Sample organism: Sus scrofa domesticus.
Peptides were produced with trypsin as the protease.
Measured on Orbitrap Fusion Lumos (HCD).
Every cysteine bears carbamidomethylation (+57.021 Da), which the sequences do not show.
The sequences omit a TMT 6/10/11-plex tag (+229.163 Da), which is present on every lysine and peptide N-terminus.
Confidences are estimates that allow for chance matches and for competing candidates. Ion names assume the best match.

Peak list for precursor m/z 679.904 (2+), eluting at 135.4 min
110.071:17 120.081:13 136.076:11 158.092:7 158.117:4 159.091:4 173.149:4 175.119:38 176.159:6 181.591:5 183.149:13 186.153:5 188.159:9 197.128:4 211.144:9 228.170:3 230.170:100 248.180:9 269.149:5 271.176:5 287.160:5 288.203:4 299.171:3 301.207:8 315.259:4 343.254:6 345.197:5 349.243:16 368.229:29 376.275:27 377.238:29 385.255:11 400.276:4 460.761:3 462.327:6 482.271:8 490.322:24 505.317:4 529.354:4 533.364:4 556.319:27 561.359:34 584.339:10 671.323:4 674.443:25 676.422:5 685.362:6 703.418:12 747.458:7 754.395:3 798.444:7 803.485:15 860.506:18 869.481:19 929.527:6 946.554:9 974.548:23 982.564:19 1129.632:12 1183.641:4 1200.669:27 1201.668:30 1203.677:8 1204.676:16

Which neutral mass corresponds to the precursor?
1357.793 Da, found by subtracting 1.00728 from the m/z and multiplying the difference by 2.

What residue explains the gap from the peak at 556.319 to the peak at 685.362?
The gap equals 129.043 and corresponds to glutamate (E), which has a residue mass of 129.043.

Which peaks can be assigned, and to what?
120.081 (imm. F); 158.092 (y1-NH3+); 175.119 (y1+); 183.149 (PL-CO internal); 211.144 (PL internal); 230.170 (intact tag); 271.176 (y2-NH3+); 288.203 (y2+); 349.243 (a1+); 368.229 (y3-NH3+); 377.238 (b1+); 385.255 (y3+); 462.327 (a2+); 482.271 (y4-NH3+); 490.322 (b2+); 533.364 (a3+); 556.319 (y5+); 561.359 (b3+); 674.443 (b4+); 685.362 (y6+); 798.444 (y7+); 803.485 (b5+); 860.506 (b6+); 869.481 (y8+); 946.554 (a7+); 974.548 (b7+); 982.564 (y9+)

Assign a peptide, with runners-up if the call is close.
1. FLALEGNPLR, 0.99

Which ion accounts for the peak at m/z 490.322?
The peak at m/z 490.322 is the ion b2+, which here means the first 2 residues (FL), charge 1+.

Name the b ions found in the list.
b1, b2, b3, b4, b5, b6 and b7.

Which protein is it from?
Leucine-rich repeat protein SHOC-2 (LRRC40, A0A287BGK6), residues 338 to 347 (shared; other genes: 8).

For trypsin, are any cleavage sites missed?
Count: 0.